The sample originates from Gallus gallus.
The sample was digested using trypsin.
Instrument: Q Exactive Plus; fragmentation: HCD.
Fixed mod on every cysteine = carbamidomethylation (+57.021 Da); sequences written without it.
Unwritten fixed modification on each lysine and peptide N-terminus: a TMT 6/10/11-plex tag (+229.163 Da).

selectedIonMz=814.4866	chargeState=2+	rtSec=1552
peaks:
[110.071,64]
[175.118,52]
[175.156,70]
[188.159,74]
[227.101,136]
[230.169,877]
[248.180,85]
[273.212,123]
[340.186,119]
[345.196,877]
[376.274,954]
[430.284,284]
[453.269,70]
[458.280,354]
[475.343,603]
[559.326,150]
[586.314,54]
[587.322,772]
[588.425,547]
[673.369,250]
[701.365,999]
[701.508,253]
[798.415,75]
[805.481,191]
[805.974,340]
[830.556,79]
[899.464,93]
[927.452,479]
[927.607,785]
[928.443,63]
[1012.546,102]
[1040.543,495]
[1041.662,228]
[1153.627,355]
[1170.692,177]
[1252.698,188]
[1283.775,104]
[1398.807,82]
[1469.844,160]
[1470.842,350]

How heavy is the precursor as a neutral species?
1626.959 Da, from (m/z − 1.00728) × 2.

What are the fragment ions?
376.274 = y1; 475.343 = y2; 588.425 = y3; 701.508 = y4; 830.556 = y5; 927.607 = y6; 1170.692 = y8; 1283.775 = y9; 345.196 = b1; 458.280 = b2; 587.322 = b3; 701.365 = b4; 798.415 = b5; 927.452 = b6; 1040.543 = b7; 1153.627 = b8; 1252.698 = b9; 430.284 = a2; 559.326 = a3; 673.369 = a4; 899.464 = a6; 1012.546 = a7; 805.481 = prec-H2O++; 805.974 = prec-NH3++; 227.101 = internal PE; 340.186 = internal PEI; 453.269 = internal PEII; 230.169 = intact tag

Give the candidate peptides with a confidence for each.
1. DIENPEIIVK 99%